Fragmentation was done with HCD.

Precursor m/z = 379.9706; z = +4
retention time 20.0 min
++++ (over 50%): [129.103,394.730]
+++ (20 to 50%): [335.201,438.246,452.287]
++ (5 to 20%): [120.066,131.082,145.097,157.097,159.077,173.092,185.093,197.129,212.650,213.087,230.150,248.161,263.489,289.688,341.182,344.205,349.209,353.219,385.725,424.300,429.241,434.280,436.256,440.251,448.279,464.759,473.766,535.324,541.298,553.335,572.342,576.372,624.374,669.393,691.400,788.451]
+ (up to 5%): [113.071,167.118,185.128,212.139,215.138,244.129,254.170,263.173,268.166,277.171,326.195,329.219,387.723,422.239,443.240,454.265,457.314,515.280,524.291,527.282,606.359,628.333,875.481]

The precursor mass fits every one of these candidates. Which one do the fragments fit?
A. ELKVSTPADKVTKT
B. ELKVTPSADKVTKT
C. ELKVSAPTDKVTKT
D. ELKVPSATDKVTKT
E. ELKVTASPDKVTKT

E, peptide ELKVTASPDKVTKT. Matching b and y ions: 7 for A, 8 for B, 7 for C, 7 for D and 13 for E.

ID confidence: 0.99
Peak assignments:
120.066	y1
131.082	int(AS-CO)
145.097	int(TA-CO)
157.097	int(SP-CO)
159.077	int(AS)
173.092	int(TA)
185.093	int(SP)
213.087	int(PD)
215.138	a2
230.150	y2-H2O
244.129	int(DK)
248.161	y2
263.489	y7(3+)
277.171	b5-H2O(2+)
329.219	int(KVT)
341.182	int(PDK)
349.209	y3
353.219	b3-H2O
385.725	y7-H2O(2+)
394.730	y7(2+)
429.241	y8-H2O(2+)
438.246	y8(2+)
440.251	int(PDKV)
448.279	y4
452.287	b4-H2O
457.314	int(KVTK)
464.759	y9-H2O(2+)
473.766	y9(2+)
515.280	y10-H2O(2+)
524.291	y10(2+)
541.298	int(PDKVT)
553.335	b5-H2O
576.372	y5
624.374	b6-H2O
669.393	int(PDKVTK)
691.400	y6
788.451	y7
875.481	y8